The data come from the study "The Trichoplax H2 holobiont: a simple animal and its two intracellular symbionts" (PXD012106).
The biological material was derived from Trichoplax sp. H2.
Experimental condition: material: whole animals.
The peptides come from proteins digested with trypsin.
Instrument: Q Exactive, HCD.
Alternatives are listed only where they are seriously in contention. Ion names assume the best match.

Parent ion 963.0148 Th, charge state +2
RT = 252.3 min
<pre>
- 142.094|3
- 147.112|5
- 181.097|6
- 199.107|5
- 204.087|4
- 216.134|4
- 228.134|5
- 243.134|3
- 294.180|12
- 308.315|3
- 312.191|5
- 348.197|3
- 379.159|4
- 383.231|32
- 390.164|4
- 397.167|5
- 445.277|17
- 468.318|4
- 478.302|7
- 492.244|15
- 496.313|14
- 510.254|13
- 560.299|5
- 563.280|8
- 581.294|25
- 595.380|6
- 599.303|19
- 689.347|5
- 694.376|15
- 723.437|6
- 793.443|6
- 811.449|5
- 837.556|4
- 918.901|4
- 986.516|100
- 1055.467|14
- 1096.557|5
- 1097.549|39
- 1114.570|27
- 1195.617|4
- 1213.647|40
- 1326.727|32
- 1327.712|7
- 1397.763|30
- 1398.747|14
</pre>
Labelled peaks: 147.112: y1; 445.277: y4; 560.299: y5; 689.347: y6; 986.516: y9; 1114.570: y10; 1213.647: y11; 1326.727: y12; 1397.763: y13; 599.303: b6; 811.449: b8; 1096.557: y10-H2O; 1097.549: y10-NH3; 397.167: b4-H2O; 510.254: b5-H2O; 581.294: b6-H2O; 694.376: b7-H2O; 793.443: b8-H2O; 181.097: internal PT-H2O; 199.107: internal PT; 228.134: internal VQ; 243.134: internal IE; 294.180: internal PTL-H2O; 312.191: internal PTL; 383.231: internal PTLA; 496.313: internal PTLAL; 595.380: internal PTLALV
Proposed peptide: SEPTLALVQPSIEDGQLK, 0.99
Mods: none
Formula: C84H141N21O30
Calculated mass: 1924.0153 Da
Share of listed intensity explained: 81%
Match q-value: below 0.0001
From protein: MOSC domain-containing protein (TRIADDRAFT_24819, B3RWG5)
Observed mass: 1924.015 Da